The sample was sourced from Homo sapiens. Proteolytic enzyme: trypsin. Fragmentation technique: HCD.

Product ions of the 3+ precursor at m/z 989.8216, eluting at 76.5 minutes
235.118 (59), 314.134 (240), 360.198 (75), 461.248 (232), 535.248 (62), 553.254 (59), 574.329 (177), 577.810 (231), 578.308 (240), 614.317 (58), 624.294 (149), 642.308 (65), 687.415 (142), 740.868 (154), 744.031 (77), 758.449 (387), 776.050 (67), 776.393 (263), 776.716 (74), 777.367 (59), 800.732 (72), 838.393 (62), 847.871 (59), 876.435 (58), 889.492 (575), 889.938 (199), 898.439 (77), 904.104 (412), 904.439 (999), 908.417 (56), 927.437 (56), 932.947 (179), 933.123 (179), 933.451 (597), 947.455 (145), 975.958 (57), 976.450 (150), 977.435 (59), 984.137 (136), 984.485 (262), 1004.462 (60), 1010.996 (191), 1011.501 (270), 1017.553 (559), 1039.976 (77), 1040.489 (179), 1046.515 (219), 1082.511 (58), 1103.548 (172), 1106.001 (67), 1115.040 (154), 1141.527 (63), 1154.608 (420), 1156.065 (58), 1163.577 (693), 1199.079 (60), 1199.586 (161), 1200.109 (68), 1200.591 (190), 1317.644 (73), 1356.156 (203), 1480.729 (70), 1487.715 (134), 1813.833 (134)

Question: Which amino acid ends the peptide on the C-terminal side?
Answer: That is arginine (R).

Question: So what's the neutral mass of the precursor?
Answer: The neutral mass is 2966.443 Da, from (m/z − 1.00728) × 3.

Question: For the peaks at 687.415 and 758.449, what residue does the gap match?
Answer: The residue matching the gap of 71.034 is alanine (A), residue mass 71.037.

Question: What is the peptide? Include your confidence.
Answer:
- GLSPTDAPHAGVSPAEYYHQMALLTGQR (99%)

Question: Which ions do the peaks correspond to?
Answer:
mz,ion
235.118,int(PH)
314.134,int(PTD)
360.198,y3
461.248,y4
553.254,b6-H2O
574.329,y5
577.810,y10²⁺
578.308,y10²⁺ 13C
614.317,a7
624.294,b7-H2O
642.308,b7
687.415,y6
740.868,y12²⁺
758.449,y7
876.435,b9
889.492,y8
904.104,y25³⁺
904.439,y25³⁺ 13C
932.947,y16²⁺
947.455,b10
975.958,b19²⁺
984.137,p-NH3³⁺
1004.462,b11
1010.996,y18²⁺
1011.501,y18²⁺ 13C
1017.553,y9
1039.976,b20²⁺
1046.515,y19²⁺
1103.548,b12
1115.040,y20²⁺
1154.608,y10
1163.577,y21²⁺
1199.079,y22²⁺
1199.586,y22²⁺ 13C
1480.729,y12
1487.715,b16
1813.833,b18